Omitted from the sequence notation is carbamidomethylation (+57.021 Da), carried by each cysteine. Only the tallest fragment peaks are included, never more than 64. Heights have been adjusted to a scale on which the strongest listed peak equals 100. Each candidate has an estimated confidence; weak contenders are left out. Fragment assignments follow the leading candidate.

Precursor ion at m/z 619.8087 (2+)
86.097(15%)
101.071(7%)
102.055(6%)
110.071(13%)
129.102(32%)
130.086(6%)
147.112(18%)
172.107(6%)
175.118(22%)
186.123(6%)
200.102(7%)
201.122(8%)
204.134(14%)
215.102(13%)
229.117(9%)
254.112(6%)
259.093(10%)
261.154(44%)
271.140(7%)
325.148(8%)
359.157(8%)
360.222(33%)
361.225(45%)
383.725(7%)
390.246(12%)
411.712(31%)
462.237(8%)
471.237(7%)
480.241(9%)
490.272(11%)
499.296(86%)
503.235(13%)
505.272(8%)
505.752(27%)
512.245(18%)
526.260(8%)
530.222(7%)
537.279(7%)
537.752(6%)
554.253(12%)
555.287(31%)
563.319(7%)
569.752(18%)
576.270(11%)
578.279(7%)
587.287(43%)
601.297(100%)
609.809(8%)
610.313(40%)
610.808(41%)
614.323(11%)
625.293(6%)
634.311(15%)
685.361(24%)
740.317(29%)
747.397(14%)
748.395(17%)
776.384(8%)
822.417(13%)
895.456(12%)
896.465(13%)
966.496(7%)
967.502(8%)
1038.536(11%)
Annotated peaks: y1 at 175.118, y4 at 499.296, y5 at 614.323, y6 at 685.361, y7 at 822.417, y7^2 at 411.712, y8^2 at 462.237, y9^2 at 505.752, b2 at 229.117, b5 at 554.253, b6 at 625.293, b7 at 740.317, a2 at 201.122, a5 at 526.260, precursor-18^2 at 610.808, imm(L/I) at 86.097, imm(Q) at 101.071, imm(H) at 110.071
Call: LDSTHADPQVR [near certain]
Mods: none
Elemental formula: C51H83N17O19
Precursor error: -1.8 ppm
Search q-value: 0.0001
Precursor neutral mass: 1237.603 Da

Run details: Conditions of this sample: organism: Synechococcus; treatment: cyanophage infection. Protease for the digest: trypsin. Fragment spectra were generated by HCD and measured on Q Exactive.